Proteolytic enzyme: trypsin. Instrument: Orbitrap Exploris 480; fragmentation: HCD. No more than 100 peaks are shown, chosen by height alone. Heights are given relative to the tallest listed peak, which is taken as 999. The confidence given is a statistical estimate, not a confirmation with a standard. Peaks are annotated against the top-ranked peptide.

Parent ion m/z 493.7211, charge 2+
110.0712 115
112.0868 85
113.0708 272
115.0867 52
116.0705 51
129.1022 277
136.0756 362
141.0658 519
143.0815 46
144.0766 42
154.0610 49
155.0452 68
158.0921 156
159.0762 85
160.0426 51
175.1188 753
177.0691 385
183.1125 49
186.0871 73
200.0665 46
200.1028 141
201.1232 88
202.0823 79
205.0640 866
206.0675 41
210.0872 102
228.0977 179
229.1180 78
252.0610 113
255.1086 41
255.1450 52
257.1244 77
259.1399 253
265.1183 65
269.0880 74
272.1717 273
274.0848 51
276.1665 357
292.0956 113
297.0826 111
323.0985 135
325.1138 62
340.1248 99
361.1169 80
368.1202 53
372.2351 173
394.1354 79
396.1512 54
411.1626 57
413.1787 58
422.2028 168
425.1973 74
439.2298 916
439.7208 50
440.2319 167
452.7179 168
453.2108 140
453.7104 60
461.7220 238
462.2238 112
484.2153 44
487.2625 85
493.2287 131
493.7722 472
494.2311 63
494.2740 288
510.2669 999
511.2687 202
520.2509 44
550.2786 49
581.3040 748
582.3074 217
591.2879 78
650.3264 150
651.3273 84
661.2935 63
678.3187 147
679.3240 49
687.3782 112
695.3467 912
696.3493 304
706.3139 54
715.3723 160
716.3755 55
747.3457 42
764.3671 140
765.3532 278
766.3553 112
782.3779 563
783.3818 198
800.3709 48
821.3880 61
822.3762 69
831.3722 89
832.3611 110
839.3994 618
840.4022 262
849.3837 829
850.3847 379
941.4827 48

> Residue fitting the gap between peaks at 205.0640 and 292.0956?
Taking the difference yields 87.0316, in agreement with serine (S), residue mass 87.0320.

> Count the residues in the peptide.
9 amino acid residues.

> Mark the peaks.
  175.1188 y1 +R
  276.1665 y2 +T
  439.2298 y3 +Y
  510.2669 y4 +A
  581.3040 y5 +A
  695.3467 y6 +N
  782.3779 y7 +S
  839.3994 y8 +G
  205.0640 b2 +M[Oxidation]G
  292.0956 b3 +S
  158.0921 y1-NH3
  259.1399 y2-NH3
  422.2028 y3-NH3
  678.3187 y6-NH3
  764.3671 y7-H2O
  765.3532 y7-NH3
  821.3880 y8-H2O
  822.3762 y8-NH3
  141.0658 b2-CH4SO
  228.0977 b3-CH4SO
  274.0848 b3-H2O
  413.1787 b5-CH4SO
  484.2153 b6-CH4SO
  177.0691 a2
  461.7220 precursor-CH4SO++
  115.0867 internal AA-CO
  143.0815 internal AA
  186.0871 internal NA
  202.0823 internal SN
  257.1244 internal NAA
  265.1183 internal YT
  112.0868 R-NH3 immonium
  136.0756 Y immonium
  206.0675 b2 iso1
  440.2319 y3 iso1
  462.2238 precursor-CH4SO++ iso1
  511.2687 y4 iso1
  582.3074 y5 iso1
  679.3240 y6-NH3 iso1
  696.3493 y6 iso1
  766.3553 y7-NH3 iso1
  783.3818 y7 iso1
  840.4022 y8 iso1

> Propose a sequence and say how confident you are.
M[Oxidation]GSNAAYTR - secure, 99%

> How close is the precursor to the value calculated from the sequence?
Calculated m/z 493.7216 implies an error of -1.1 ppm.

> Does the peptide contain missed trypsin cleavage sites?
No site was missed.

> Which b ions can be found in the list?
b2 and b3.